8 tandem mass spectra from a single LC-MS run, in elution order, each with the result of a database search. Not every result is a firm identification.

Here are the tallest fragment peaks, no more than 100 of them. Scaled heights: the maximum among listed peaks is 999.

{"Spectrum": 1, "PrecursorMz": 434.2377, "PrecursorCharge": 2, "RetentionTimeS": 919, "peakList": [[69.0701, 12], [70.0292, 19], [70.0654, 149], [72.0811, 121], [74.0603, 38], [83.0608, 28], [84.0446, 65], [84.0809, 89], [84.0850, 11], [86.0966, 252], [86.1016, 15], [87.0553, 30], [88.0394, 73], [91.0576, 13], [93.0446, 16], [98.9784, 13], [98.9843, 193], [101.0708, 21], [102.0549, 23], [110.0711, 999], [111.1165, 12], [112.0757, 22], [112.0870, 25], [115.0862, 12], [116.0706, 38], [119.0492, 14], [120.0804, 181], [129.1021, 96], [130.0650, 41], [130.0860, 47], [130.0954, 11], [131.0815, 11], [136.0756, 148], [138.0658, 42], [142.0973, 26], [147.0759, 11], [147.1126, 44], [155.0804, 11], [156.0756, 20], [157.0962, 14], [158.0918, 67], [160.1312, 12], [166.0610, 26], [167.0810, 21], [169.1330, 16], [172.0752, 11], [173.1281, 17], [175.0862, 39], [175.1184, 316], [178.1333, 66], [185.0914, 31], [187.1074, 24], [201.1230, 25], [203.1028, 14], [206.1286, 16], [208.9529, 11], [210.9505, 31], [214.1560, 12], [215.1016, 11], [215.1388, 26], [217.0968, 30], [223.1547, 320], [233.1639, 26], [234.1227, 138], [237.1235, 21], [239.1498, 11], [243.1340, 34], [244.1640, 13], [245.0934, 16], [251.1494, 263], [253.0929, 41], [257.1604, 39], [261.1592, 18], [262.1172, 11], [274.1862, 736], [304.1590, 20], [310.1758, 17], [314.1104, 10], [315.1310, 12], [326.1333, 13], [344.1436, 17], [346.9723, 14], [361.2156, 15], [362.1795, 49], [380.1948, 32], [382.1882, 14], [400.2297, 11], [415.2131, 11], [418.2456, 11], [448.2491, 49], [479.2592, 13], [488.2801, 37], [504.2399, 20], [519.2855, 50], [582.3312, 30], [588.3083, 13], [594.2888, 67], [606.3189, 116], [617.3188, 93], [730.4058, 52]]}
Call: TYKGGSVR (confidence 0.25)
Fragment matches: 72.0811 -> V immonium, 74.0603 -> a1, 84.0809 -> K-NH3 immonium, 112.0870 -> R-NH3 immonium, 136.0756 -> Y immonium, 158.0918 -> y1-NH3, 175.1184 -> y1, 237.1235 -> a2, 257.1604 -> y2-NH3, 274.1862 -> y2, 361.2156 -> y3, 400.2297 -> y4-H2O, 418.2456 -> y4, 594.2888 -> b6

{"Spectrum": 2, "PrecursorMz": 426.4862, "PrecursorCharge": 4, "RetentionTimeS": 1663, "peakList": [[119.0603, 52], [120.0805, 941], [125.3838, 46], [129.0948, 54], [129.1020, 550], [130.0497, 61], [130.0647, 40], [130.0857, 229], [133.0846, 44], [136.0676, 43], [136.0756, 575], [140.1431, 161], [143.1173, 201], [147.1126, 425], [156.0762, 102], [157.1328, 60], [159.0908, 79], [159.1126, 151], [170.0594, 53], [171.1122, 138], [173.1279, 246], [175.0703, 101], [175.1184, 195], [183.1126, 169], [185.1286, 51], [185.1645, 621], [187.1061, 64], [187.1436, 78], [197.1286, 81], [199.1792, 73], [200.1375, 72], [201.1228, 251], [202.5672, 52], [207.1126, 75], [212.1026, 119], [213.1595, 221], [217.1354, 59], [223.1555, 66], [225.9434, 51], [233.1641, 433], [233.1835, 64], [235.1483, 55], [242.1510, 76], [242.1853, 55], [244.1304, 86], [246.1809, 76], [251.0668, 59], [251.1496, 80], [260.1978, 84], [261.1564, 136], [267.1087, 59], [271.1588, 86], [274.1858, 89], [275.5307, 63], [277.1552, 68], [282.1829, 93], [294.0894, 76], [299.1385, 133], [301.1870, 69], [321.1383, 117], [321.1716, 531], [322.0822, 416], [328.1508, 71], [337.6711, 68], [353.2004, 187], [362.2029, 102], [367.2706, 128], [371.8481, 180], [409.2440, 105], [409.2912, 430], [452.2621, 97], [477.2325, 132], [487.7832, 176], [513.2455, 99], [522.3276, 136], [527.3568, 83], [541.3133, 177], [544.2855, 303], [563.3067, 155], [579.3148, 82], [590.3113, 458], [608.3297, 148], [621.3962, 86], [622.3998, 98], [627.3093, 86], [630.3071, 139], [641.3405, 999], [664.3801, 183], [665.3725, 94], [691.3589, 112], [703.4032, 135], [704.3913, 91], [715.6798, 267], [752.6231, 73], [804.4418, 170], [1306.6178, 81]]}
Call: SKVDEAVAVLQAHHAK (confidence 0.90)
Modified residues: none
Molecular formula: C74H123N23O23
Calculated mass: 1701.9162 Da
Order not fixed by the main ion series: S1-A6, A12-A15
Fragment matches: 129.1020 -> y1-H2O, 130.0857 -> y1-NH3, 147.1126 -> y1, 200.1375 -> y2-H2O, 201.1228 -> y2-NH3, 337.6711 -> y6-NH3++, 452.2621 -> y8++, 487.7832 -> y9++, 563.3067 -> y5, 630.3071 -> b6, 691.3589 -> y6, 804.4418 -> y7

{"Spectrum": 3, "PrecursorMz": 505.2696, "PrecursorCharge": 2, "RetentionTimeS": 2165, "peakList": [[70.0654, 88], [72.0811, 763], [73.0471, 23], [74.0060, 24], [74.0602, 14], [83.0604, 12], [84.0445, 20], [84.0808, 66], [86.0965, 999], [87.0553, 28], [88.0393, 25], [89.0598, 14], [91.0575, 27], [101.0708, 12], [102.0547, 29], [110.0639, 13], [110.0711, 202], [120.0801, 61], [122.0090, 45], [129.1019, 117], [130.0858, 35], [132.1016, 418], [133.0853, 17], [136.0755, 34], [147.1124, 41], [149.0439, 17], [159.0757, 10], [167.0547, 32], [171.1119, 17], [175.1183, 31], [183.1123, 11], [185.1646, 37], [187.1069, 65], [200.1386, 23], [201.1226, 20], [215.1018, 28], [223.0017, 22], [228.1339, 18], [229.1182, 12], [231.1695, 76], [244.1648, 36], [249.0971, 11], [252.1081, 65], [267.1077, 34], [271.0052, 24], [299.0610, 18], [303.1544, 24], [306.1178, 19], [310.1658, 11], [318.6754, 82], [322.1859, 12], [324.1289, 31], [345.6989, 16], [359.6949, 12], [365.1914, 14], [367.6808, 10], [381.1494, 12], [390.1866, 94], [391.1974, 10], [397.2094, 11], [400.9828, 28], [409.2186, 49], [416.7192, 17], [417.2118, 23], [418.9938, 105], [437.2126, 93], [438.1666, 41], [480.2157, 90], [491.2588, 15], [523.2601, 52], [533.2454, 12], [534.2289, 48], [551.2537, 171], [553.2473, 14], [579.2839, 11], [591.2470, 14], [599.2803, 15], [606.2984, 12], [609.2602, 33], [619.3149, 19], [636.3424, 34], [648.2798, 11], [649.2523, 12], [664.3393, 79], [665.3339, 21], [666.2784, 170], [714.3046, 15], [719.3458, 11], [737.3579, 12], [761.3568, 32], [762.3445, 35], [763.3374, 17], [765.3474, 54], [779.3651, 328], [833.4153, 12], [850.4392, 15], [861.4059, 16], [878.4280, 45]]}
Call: none found

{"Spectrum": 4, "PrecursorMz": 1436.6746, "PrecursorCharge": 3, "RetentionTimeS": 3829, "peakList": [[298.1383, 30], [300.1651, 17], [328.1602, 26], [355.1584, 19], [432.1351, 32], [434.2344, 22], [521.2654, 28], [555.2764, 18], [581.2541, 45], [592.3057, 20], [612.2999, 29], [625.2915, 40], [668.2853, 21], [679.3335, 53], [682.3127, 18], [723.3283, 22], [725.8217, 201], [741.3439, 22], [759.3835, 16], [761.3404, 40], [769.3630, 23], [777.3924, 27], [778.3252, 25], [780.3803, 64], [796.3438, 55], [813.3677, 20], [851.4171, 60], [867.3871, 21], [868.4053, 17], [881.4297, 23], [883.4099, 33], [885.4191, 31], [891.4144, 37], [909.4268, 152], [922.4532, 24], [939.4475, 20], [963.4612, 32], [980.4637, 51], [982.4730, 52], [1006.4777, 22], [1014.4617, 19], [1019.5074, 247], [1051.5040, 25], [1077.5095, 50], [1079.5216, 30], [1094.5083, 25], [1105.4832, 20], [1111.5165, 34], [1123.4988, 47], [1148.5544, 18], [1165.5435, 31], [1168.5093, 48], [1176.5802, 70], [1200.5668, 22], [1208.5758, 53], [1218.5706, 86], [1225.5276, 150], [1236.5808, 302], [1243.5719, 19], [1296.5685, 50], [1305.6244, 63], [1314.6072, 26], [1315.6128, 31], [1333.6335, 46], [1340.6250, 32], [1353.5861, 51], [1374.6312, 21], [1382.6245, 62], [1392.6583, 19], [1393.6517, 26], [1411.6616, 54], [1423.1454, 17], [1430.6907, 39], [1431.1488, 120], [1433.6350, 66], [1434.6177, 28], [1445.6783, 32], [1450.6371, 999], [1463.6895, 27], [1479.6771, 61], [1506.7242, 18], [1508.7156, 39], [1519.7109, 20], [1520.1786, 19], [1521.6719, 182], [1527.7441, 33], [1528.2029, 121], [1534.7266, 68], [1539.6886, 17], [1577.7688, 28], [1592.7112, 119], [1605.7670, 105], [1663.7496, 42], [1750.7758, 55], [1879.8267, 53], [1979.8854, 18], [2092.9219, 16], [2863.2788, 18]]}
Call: unassigned

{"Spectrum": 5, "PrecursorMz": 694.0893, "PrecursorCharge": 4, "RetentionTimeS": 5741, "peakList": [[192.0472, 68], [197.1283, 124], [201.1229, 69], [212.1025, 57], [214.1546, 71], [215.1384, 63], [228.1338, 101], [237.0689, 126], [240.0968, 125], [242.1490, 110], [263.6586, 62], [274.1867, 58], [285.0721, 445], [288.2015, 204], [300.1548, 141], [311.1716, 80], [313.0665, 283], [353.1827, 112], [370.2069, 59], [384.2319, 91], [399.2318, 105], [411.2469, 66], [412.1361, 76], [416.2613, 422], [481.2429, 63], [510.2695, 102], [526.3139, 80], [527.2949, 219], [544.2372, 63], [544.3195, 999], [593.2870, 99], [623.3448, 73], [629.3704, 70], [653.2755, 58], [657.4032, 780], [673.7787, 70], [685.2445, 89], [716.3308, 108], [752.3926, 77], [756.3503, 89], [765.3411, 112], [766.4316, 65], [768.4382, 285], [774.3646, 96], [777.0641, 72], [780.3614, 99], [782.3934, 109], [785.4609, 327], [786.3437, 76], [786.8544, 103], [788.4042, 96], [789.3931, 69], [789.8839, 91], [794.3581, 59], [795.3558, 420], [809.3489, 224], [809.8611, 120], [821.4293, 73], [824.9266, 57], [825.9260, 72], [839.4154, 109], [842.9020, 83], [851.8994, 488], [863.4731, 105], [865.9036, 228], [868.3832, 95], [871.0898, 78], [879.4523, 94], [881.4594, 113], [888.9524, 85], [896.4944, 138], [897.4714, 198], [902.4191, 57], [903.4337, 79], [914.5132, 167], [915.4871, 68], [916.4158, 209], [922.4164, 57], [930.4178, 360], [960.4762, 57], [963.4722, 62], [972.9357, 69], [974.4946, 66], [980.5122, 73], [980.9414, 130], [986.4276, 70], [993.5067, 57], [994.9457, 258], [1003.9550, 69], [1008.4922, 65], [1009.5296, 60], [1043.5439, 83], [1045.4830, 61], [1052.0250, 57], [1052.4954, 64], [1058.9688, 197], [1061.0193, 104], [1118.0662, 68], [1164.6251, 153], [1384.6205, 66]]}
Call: none found

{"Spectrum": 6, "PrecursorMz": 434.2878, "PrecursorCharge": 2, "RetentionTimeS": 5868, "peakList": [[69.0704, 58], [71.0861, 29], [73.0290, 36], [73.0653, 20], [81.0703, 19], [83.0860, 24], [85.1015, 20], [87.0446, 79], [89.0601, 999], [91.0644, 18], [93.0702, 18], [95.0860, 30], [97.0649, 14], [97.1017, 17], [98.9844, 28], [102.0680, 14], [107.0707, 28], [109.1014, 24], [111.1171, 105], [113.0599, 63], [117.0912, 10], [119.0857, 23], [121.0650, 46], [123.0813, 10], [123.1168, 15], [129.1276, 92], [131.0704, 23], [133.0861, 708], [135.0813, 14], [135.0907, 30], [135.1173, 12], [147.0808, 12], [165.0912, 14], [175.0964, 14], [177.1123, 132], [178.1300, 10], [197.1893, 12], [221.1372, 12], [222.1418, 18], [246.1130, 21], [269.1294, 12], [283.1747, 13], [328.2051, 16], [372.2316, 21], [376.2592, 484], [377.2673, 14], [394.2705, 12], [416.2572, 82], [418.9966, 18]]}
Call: unassigned

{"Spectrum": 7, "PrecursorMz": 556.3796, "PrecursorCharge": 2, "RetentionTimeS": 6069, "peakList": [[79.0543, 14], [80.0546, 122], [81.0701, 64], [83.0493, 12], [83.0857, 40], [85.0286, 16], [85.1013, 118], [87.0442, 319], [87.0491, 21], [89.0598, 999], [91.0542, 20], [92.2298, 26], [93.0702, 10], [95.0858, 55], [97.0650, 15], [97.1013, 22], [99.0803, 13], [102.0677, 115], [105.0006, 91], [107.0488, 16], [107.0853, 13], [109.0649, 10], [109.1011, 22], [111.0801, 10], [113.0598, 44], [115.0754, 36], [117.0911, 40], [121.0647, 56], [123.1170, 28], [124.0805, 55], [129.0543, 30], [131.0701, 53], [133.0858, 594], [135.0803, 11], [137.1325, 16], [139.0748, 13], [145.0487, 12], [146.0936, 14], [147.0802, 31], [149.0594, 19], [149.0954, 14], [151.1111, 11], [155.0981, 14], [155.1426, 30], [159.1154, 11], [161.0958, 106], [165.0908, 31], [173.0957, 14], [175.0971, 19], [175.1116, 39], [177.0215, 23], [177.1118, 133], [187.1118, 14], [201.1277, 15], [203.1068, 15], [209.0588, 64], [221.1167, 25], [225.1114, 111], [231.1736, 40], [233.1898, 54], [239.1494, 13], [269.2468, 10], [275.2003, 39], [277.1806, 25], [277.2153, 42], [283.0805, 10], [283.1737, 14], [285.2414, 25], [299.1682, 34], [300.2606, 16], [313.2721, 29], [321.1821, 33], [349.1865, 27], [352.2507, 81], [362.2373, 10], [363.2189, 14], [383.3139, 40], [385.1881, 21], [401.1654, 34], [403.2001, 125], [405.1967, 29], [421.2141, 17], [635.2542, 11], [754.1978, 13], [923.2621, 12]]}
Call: no reliable match

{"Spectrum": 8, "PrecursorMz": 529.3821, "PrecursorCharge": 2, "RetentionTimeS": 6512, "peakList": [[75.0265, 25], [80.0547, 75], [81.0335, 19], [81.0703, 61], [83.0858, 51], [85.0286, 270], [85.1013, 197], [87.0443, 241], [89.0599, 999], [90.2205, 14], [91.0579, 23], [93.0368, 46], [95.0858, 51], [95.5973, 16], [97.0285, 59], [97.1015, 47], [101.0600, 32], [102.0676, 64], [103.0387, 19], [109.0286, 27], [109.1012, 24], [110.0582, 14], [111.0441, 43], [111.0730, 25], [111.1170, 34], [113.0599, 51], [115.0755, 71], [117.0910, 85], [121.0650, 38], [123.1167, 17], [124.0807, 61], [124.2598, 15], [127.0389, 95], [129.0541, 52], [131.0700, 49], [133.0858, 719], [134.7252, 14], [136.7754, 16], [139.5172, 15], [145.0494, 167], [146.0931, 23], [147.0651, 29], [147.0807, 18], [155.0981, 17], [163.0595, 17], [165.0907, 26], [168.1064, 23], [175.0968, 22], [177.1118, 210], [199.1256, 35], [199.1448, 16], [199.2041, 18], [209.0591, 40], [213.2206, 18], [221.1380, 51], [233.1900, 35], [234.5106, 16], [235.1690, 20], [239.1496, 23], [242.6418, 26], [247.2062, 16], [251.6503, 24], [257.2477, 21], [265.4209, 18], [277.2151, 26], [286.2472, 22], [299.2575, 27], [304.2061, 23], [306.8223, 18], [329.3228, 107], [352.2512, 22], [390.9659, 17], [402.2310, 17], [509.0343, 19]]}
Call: no peptide assigned

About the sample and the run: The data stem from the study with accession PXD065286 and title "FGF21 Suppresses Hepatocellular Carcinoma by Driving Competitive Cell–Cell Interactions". Sample origin: Canis lupus familiaris. Recorded for this sample: strain: MDCK; material: cells; genotype: FLAG-tagged ASK1 stable expression with tetracycline-inducible Scrib shRNA; extract: biotin switch, anti-FLAG immunoprecipitation of ASK1, trypsin digest. Digestion: trypsin. Instrument | Q Exactive.